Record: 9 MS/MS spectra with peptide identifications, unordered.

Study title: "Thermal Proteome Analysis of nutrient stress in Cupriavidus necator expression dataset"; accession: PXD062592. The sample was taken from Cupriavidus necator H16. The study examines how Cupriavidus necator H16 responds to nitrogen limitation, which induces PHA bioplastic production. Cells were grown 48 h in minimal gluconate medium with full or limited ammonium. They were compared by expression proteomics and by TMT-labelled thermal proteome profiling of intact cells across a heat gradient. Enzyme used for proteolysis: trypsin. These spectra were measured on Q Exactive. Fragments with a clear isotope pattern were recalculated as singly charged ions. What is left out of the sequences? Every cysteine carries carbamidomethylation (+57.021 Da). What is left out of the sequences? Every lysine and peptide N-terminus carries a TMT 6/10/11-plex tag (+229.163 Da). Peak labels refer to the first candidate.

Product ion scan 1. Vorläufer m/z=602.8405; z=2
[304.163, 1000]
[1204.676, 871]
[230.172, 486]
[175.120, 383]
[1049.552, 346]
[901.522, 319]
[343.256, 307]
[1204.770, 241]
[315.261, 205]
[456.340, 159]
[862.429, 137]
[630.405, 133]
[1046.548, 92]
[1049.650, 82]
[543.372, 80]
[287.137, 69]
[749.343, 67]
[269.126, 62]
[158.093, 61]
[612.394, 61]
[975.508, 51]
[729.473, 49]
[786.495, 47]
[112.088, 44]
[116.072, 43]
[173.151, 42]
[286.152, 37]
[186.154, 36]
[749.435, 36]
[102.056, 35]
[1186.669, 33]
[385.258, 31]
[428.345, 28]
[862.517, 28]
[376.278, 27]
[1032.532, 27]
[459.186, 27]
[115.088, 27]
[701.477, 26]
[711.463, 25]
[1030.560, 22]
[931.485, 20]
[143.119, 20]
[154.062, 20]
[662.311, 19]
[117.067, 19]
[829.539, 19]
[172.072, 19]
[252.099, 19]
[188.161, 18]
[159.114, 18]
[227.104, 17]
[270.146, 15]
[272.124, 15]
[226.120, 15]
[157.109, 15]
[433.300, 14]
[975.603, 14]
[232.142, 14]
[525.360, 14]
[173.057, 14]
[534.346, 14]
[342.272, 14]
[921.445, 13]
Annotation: 102.056 immonium E, 112.088 immonium R-NH3, 157.109 y1-H2O, 158.093 y1-NH3, 173.057 GD internal, 175.120 y1, 230.172 intact tag, 272.124 VGD internal, 286.152 y2-H2O, 287.137 y2-NH3, 304.163 y2, 315.261 a1, 343.256 b1, 428.345 a2, 456.340 b2, 459.186 y4-NH3, 525.360 b3-H2O, 543.372 b3, 612.394 b4-H2O, 630.405 b4, 662.311 y6, 701.477 a5, 711.463 b5-H2O, 729.473 b5, 749.343 y7, 786.495 b6, 862.429 y8, 901.522 b7, 1030.560 b8, 1204.676 precursor
Possible peptides:
* IISSVGDER (0.99)

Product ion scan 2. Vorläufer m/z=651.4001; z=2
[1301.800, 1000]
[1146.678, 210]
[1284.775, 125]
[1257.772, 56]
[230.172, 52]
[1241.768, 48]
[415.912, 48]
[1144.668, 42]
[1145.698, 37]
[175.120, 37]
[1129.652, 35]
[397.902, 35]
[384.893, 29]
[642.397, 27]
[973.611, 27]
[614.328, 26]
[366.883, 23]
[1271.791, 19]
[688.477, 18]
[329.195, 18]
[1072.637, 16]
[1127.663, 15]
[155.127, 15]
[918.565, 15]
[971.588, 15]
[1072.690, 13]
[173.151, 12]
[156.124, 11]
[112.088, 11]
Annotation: 112.088 immonium R-NH3, 175.120 y1, 230.172 intact tag, 329.195 y3, 614.328 y6, 642.397 precursor-H2O(2+), 688.477 b2, 971.588 y7, 973.611 b5, 1301.800 precursor
Possible peptides:
* TKPTSPGR (0.90)

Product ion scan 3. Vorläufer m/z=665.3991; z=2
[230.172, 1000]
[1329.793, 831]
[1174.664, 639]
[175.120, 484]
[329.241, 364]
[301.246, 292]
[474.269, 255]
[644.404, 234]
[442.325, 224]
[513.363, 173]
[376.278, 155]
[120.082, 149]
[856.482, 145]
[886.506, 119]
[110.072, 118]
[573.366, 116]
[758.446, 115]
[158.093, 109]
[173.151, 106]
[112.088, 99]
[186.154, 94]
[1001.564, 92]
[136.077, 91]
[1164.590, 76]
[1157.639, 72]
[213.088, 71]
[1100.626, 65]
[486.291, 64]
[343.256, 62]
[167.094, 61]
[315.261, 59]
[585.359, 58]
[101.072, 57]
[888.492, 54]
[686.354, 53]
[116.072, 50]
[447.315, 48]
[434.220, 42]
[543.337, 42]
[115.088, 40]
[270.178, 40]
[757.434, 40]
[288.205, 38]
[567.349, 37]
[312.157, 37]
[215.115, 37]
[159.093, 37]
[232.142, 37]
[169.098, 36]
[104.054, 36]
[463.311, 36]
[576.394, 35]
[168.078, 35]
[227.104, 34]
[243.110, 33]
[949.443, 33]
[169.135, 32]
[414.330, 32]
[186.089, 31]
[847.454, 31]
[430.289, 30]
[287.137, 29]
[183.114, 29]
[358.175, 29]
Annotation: 101.072 immonium Q, 104.054 immonium M, 112.088 immonium R-NH3, 158.093 y1-NH3, 175.120 y1, 215.115 y2-NH3, 230.172 intact tag, 232.142 y2, 301.246 a1, 329.241 b1, 414.330 a2, 442.325 b2, 573.366 b3, 644.404 b4, 757.434 y7, 758.446 b5, 886.506 b6, 1001.564 y9, 1329.793 precursor
Possible peptides:
* VLMANQLVGR (0.99)

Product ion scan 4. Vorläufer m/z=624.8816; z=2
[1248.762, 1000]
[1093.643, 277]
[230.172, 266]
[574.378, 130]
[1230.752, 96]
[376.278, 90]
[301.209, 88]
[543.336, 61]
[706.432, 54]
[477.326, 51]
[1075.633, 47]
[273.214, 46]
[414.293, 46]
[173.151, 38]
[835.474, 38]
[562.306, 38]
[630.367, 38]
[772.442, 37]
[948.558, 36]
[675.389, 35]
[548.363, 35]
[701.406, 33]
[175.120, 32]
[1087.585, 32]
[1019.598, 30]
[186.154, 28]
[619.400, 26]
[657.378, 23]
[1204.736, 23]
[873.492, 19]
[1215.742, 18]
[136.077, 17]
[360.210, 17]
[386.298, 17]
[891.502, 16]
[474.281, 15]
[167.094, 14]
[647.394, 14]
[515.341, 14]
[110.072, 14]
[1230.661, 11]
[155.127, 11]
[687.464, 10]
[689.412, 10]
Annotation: 230.172 intact tag, 273.214 a1, 301.209 b1, 376.278 y1, 386.298 a2, 414.293 b2, 477.326 y2, 515.341 a3, 543.336 b3, 548.363 y3, 619.400 y4, 630.367 b4, 689.412 y5-NH3, 701.406 b5, 706.432 y5, 772.442 b6, 835.474 y6, 873.492 b7, 948.558 y7, 1248.762 precursor
Possible peptides:
* ALESAATK (0.99)

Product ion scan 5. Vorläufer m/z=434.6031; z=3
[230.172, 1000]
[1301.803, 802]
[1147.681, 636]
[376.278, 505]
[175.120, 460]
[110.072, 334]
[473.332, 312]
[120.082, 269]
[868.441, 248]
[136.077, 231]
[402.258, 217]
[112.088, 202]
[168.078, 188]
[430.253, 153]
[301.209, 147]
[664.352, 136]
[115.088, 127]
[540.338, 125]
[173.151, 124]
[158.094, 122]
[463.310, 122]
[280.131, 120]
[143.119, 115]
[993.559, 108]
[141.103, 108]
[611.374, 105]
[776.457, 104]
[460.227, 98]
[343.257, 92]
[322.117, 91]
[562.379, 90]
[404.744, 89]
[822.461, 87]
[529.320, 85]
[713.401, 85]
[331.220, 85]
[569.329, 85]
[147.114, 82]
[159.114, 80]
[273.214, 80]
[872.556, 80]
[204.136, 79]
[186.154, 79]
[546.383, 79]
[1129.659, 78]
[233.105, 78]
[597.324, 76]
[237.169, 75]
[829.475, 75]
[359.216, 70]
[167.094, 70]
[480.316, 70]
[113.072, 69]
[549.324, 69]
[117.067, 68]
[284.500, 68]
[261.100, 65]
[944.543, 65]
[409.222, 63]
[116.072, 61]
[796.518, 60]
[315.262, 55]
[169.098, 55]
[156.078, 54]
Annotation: 112.088 immonium R-NH3, 230.172 intact tag, 237.169 y2(2+), 273.214 a1, 301.209 b1, 376.278 y1, 402.258 a2, 430.253 b2, 473.332 y2, 529.320 b3, 829.475 b6, 872.556 y6, 1301.803 precursor
Possible peptides:
* AEVSGRPK (0.95)

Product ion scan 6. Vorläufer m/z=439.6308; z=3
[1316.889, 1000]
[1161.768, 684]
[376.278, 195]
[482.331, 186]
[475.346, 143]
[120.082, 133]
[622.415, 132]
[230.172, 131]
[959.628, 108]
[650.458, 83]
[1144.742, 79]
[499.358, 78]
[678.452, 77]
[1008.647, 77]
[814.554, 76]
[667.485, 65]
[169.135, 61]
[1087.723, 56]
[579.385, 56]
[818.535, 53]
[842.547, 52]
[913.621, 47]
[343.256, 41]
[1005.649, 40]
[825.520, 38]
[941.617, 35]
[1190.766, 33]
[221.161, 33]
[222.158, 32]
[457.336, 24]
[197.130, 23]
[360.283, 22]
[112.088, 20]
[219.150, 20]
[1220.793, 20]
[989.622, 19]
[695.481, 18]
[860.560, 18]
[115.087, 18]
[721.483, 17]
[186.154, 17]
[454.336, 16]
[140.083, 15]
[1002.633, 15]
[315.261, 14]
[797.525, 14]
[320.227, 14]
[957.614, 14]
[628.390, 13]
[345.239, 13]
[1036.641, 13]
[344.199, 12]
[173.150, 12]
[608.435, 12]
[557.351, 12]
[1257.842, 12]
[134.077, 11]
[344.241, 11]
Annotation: 112.088 immonium R-NH3, 120.082 immonium F, 230.172 intact tag, 315.261 a1, 343.256 b1, 344.199 PVF internal, 376.278 y1, 457.336 y2-H2O, 475.346 y2, 482.331 b2-NH3, 499.358 b2, 579.385 b3-NH3, 622.415 y3, 667.485 a4, 678.452 b4-NH3, 695.481 b4, 721.483 y4, 814.554 a5, 818.535 y5, 825.520 b5-NH3, 842.547 b5, 913.621 a6, 941.617 b6, 957.614 y6-NH3, 1316.889 precursor
Possible peptides:
* LRPVFVK (0.99)

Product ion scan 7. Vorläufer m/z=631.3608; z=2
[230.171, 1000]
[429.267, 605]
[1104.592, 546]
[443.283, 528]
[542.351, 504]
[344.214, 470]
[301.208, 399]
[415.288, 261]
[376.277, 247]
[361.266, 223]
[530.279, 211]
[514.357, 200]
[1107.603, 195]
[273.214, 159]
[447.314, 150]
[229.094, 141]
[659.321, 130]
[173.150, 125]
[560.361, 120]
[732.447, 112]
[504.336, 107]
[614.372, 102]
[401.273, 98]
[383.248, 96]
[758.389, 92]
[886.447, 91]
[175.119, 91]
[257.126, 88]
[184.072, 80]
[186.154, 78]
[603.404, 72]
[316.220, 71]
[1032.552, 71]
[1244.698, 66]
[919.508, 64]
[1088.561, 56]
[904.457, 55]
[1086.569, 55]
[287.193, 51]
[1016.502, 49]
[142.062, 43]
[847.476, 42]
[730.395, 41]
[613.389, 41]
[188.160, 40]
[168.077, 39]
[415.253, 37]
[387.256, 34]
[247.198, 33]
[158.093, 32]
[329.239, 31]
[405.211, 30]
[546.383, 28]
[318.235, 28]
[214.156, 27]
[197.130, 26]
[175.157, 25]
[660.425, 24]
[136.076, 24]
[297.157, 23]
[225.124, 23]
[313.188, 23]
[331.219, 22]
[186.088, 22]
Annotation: 230.171 intact tag, 287.193 b1, 376.277 y1, 387.256 a2, 415.253 b2, 504.336 y2, 530.279 b3, 603.404 y3, 659.321 b4, 730.395 a5, 732.447 y4, 758.389 b5, 847.476 y5, 886.447 b6
Possible peptides:
* GQDEVQK (0.90)

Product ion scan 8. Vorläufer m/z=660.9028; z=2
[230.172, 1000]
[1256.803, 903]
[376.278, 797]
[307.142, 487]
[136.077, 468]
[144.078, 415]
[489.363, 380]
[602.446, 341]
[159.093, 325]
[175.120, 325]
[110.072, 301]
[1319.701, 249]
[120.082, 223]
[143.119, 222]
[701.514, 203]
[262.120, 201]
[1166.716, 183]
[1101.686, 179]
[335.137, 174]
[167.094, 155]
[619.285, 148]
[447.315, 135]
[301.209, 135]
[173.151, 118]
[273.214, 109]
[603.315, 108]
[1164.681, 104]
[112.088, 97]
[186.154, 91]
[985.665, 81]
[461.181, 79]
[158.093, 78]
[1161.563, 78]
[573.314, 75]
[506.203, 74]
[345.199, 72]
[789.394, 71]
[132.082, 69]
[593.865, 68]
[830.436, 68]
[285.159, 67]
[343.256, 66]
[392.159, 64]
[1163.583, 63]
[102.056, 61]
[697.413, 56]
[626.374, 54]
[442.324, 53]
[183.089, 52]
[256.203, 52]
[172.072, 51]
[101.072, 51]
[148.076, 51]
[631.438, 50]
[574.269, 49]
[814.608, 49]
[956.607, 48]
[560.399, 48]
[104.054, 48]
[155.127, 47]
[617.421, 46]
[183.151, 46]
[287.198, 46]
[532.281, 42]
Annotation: 102.056 immonium E, 104.054 immonium M, 230.172 intact tag, 273.214 a1, 301.209 b1, 376.278 y1, 447.315 y2, 560.399 y3, 626.374 b4-CH4SO, 631.438 y4, 697.413 b5-CH4SO, 956.607 y7-CH4SO
Possible peptides:
* AM(+15.99)LEALAK (0.90)

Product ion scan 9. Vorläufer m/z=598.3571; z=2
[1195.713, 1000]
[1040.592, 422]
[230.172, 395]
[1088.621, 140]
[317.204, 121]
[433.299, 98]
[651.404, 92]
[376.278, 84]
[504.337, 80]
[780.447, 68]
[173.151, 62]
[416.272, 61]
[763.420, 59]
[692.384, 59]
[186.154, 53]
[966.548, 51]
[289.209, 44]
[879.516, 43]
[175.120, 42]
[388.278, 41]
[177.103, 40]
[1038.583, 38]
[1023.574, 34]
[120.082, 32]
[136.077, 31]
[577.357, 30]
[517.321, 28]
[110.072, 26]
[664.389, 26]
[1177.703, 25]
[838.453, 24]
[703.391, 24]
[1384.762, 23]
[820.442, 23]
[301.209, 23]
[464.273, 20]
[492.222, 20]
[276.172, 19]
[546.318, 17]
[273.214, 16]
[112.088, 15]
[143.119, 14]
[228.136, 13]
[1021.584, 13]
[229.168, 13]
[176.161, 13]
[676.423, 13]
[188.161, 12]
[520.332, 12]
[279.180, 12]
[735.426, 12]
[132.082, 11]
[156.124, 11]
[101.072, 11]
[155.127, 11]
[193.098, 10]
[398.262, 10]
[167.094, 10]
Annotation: 120.082 immonium F, 230.172 intact tag, 289.209 a1, 317.204 b1, 376.278 y1, 388.278 a2, 398.262 b2-H2O, 416.272 b2, 433.299 y2, 504.337 y3, 517.321 a3, 651.404 y4, 664.389 a4, 692.384 b4, 735.426 a5, 763.420 b5, 780.447 y5, 820.442 b6, 879.516 y6, 1195.713 precursor
Possible peptides:
* SVEFAGK (0.99)